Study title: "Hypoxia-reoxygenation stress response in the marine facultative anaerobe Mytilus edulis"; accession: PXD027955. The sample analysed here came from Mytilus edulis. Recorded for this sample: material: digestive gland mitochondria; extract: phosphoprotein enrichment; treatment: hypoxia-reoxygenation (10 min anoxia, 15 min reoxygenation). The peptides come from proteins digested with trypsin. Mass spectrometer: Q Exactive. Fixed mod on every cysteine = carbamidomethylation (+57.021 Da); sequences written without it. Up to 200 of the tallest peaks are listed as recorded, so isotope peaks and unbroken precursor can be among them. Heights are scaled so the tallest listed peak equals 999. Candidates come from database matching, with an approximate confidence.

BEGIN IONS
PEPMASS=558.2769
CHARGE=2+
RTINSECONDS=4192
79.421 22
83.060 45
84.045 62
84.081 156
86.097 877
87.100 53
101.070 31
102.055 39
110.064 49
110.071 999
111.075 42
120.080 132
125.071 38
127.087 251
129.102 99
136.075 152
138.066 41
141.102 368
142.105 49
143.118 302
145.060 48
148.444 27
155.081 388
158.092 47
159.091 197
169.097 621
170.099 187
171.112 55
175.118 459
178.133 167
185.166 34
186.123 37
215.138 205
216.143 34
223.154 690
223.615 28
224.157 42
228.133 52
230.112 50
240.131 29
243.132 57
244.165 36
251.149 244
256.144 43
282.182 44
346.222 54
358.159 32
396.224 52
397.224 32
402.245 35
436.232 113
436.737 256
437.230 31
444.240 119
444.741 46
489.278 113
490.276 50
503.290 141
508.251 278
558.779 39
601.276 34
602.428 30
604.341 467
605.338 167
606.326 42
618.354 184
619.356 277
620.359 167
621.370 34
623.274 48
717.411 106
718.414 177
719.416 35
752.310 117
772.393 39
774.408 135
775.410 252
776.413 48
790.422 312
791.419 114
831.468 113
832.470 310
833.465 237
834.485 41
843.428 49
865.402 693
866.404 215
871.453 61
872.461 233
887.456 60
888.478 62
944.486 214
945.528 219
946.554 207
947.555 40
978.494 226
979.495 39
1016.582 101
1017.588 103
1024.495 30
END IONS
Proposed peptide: HILEDAFDR (99%)
Modifications: none
Formula: C49H74N14O16
Monoisotopic mass: 1114.5407 Da
Share of listed intensity explained: 36%
Bond coverage: 6 of 8
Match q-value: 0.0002
Order not fixed by the main ion series: A6-D8
Explained peaks: 110.071 Imm-H, 86.097 Imm-L/I, 865.402 y7, 223.154 a2, 175.118 y1, 508.251 y4, 251.149 b2, 978.494 y8, 866.404 y7 M+1, 120.080 Imm-F, 752.310 y6, 84.045 Imm-E-H2O, 346.222 b3-H2O, 87.100 Imm-L/I M+1, 623.274 y5, 158.092 y1-NH3, 224.157 a2 M+1, 111.075 Imm-H M+1, 102.055 Imm-E, 979.495 y8 M+1, 358.159 internal-LED
Probably mixed in: AVGPWTTNLR/2 at m/z 557.80, with 171.112 b2, 228.133 b3, 402.245 y3, 503.290 y4, 604.341 y5, 790.422 y6, 944.486 y8